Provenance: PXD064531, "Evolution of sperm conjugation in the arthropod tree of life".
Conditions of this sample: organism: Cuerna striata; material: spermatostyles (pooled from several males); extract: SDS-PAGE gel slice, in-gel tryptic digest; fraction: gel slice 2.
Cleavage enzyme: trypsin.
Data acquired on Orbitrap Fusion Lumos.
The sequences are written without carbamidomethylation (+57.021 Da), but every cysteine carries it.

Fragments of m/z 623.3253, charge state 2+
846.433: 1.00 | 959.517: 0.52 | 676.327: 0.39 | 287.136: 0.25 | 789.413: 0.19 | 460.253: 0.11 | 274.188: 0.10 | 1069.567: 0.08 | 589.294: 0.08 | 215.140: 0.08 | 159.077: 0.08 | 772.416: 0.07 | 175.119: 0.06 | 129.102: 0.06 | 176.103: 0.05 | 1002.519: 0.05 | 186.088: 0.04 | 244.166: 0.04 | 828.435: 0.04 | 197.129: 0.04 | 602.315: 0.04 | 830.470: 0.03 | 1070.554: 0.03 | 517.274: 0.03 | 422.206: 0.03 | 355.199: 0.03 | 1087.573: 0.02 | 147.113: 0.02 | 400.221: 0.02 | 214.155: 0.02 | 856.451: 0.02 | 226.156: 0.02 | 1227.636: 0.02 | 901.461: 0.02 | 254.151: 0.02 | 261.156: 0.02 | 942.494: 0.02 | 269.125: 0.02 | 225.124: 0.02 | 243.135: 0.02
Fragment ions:
| m/z | ion |
|---|---|
| 159.077 | b2 |
| 175.119 | y1 |
| 186.088 | internal GQ |
| 269.125 | b3-H2O |
| 274.188 | y2 |
| 287.136 | b3 |
| 400.221 | b4 |
| 460.253 | y4 |
| 589.294 | y5 |
| 676.327 | y6 |
| 789.413 | y7 |
| 846.433 | y8 |
| 942.494 | y9-NH3 |
| 959.517 | y9 |
| 1069.567 | y10-H2O |
| 1070.554 | y10-NH3 |
| 1087.573 | y10 |
Candidates, best first: {"TGQLGLSEGEVR": 0.99}
Mods: none; Elemental formula: C51H88N16O20; Precursor mass error: -0.0 ppm; Matched intensity: 80%; Cleavages seen: 9 of 11; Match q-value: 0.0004; Precursor neutral mass: 1244.636 Da; Cleavage: one end was not made by the enzyme; Residues whose order the peaks leave open: T1-G2, G9-E10